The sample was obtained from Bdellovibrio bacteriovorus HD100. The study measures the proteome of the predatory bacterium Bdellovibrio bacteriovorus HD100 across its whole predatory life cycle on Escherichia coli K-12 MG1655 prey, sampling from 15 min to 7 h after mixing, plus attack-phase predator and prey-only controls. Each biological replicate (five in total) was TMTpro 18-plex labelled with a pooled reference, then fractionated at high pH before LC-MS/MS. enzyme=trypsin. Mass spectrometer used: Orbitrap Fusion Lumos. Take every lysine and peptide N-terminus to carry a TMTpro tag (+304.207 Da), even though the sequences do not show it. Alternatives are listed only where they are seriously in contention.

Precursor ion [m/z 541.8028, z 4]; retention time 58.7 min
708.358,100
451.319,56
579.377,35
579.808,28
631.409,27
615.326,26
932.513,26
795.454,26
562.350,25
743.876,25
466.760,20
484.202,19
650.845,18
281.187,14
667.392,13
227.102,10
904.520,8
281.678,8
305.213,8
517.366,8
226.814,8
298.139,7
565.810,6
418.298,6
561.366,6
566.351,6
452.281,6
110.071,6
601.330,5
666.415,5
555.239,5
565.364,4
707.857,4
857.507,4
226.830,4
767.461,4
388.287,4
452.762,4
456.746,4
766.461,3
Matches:
1. FITEHPEAADAVQK (99%)
Theoretical neutral mass: 2163.1821 Da
Precursor mass error: -0.0 ppm
Matched intensity: 80%
Backbone bonds with an ion: 12 of 13
Source protein: ABC transporter, membrane spanning protein (appC, Q6ML29)
Measured neutral mass: 2163.182 Da
Interpreted peaks: 708.358 (b10++); 451.319 (y1); 579.377 (y2); 579.808 (b7++); 615.326 (b8++); 932.513 (b5); 795.454 (b4); 562.350 (y2-NH3); 743.876 (b11++); 466.760 (b5++); 484.202 (int PEAAD); 650.845 (b9++); 227.102 (int PE); 904.520 (a5); 281.678 (y2-NH3++); 305.213 (whole tag); 298.139 (int PEA); 561.366 (y2-H2O); 452.281 (b1); 110.071 (imm. H); 666.415 (b3); 555.239 (int PEAADA); 565.364 (b2); 767.461 (a4)